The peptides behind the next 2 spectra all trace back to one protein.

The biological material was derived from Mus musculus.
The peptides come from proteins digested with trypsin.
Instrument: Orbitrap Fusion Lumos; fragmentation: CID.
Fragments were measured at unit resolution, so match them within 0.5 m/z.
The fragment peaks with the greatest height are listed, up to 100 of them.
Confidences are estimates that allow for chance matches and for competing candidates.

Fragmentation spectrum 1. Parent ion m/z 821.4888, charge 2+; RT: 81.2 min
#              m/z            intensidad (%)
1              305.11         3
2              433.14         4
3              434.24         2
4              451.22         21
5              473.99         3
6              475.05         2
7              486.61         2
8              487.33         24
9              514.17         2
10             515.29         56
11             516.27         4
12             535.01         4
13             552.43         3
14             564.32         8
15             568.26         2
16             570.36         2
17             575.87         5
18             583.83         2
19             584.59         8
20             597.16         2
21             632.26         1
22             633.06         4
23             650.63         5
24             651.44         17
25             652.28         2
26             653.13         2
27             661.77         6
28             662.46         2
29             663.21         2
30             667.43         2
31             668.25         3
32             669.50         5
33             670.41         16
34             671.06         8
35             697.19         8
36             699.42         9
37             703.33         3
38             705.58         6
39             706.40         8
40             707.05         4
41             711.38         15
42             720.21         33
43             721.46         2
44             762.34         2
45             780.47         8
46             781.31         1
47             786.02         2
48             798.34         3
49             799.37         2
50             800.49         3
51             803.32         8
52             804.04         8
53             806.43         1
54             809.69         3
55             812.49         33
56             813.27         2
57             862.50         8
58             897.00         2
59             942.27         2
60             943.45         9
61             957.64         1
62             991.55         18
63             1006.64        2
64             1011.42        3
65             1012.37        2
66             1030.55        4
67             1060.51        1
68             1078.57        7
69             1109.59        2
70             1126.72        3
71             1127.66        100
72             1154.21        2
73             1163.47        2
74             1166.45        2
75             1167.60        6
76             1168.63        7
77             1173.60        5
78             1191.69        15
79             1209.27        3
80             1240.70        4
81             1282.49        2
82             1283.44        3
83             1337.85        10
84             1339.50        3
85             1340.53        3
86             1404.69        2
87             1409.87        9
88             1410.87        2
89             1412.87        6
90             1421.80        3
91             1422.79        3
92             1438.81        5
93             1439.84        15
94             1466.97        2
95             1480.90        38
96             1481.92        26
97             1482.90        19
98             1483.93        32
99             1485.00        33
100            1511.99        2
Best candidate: (tmtpro)-PLPSYESLK(tmtpro) (very strong)
Matched peaks:
  451.22 y_1
  651.44 y_3
  780.47 y_4
  943.45 y_5
  1030.55 y_6
  1127.66 y_7
  1240.70 y_8
  515.29 b_2
  699.42 b_4
  862.50 b_5
  991.55 b_6
  1078.57 b_7
  1191.69 b_8
  1060.51 b_7-H2O
  1173.60 b_8-H2O
  487.33 a_2
  564.32 y_2 or y_7++
  812.49 prec-H2O++
  516.27 b_2 13C
  652.28 y_3 13C
  781.31 y_4 13C

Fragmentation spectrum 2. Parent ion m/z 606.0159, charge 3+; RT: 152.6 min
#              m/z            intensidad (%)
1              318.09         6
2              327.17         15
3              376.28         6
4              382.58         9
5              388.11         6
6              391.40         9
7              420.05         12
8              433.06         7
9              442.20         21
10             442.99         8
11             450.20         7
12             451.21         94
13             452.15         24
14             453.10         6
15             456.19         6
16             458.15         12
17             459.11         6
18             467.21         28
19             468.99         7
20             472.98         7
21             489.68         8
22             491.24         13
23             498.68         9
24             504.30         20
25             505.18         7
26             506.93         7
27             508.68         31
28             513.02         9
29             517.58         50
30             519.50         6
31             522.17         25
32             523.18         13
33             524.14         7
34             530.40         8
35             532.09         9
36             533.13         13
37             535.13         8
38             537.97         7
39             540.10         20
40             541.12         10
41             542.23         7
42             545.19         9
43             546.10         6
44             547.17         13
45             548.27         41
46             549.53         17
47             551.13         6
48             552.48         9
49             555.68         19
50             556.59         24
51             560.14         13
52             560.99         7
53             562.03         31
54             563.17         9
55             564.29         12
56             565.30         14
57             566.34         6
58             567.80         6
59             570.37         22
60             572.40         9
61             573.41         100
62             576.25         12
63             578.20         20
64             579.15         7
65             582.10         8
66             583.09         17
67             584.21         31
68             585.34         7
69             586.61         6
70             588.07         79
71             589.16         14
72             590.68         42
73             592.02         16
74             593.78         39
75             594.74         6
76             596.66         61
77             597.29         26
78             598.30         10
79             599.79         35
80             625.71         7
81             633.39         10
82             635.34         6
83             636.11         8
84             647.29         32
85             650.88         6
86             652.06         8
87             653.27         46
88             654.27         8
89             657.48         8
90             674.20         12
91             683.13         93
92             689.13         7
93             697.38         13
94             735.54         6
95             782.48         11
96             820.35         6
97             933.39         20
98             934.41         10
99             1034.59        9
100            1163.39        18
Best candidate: (tmtpro)-VLSDTLTEW(ox)K(tmtpro) (strong)
Matched peaks:
  451.21 y_1
  653.27 y_2
  782.48 y_3
  442.20 y_4++
  498.68 y_5++
  549.53 y_6++
  820.35 b_5
  933.39 b_6
  467.21 b_6++
  1034.59 b_7
  517.58 b_7++
  1163.39 b_8
  683.13 b_9++
  635.34 y_2-H2O
  508.68 b_7-H2O++
  573.41 b_8-H2O++
  376.28 a_1
  576.25 a_3
  452.15 y_1 13C
  654.27 y_2 13C
  934.41 b_6 13C

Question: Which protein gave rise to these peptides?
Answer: Putative RNA polymerase II subunit B1 CTD phosphatase Rpap2 (Rpap2, Q8VC34).

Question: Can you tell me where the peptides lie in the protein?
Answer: VLSDTLTEWK (369-378), PLPSYESLK (446-454).

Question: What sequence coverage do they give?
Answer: The covered part amounts to 19 of 614 residues (3%).